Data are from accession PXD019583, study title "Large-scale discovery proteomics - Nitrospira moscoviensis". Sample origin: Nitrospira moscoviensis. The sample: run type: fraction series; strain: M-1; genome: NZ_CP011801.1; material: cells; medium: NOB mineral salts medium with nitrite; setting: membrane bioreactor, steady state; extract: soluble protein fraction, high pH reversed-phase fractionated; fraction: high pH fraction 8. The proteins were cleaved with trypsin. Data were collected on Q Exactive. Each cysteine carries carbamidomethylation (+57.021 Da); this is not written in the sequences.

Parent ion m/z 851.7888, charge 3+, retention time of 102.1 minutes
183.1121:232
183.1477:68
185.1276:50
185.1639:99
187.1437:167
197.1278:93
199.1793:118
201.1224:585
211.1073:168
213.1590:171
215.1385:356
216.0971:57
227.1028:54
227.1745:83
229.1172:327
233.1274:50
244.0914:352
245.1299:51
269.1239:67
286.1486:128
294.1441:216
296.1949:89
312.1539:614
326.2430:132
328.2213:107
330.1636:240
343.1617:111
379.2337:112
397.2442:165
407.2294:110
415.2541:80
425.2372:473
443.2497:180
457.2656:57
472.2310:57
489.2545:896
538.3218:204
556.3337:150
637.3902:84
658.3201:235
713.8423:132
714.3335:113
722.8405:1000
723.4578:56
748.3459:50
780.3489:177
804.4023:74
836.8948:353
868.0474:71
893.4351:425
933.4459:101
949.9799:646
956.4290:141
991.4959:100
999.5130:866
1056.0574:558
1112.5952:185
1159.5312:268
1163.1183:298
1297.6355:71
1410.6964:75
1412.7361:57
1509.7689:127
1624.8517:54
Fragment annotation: {"y3 +WQR": 489.25, "y3++": 245.13, "y6 +VTD": 804.40, "y7 +E": 933.45, "y9 +PE": 1159.53, "y10++ +R": 658.32, "y11++ +E": 722.84, "y12++ +D": 780.35, "y13++ +I": 836.89, "y14++ +L": 893.44, "y15++ +L": 949.98, "y16++ +V": 999.51, "y17++ +I": 1056.06, "y18++ +L": 1112.60, "y19++ +T": 1163.12, "b2 +EV": 229.12, "b3 +T": 330.16, "b4 +L": 443.25, "b5 +I": 556.33, "y2-NH3": 286.15, "y3-NH3": 472.23, "y11-H2O++": 713.84, "y11-NH3++": 714.33, "b2-H2O": 211.11, "b3-H2O": 312.15, "b4-H2O": 425.24, "b5-H2O": 538.32, "b6-H2O": 637.39, "a2": 201.12, "a4": 415.25, "IV-CO internal": 185.16, "TL-CO internal": 187.14, "TL-H2O internal": 197.13, "LI-CO internal": 199.18, "IV internal": 213.16, "TL internal": 215.14, "PE internal": 227.10, "LI internal": 227.17, "LIV internal": 326.24, "TLI internal": 328.22}
Potential peptides:
#1 EVTLIVLLIDERPEEVTDWQR - firm, 99%
Modifications: none
Formula: C114H185N29O37
Monoisotopic mass: 2552.3486 Da
Mass error: -1.6 ppm
Share of listed intensity explained: 81%
Bonds covered: 14 of 20
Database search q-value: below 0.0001
Organism: Nitrospira moscoviensis
Residues the ladder does not order: E1-V2, P13-E14, V16-D18, W19-R21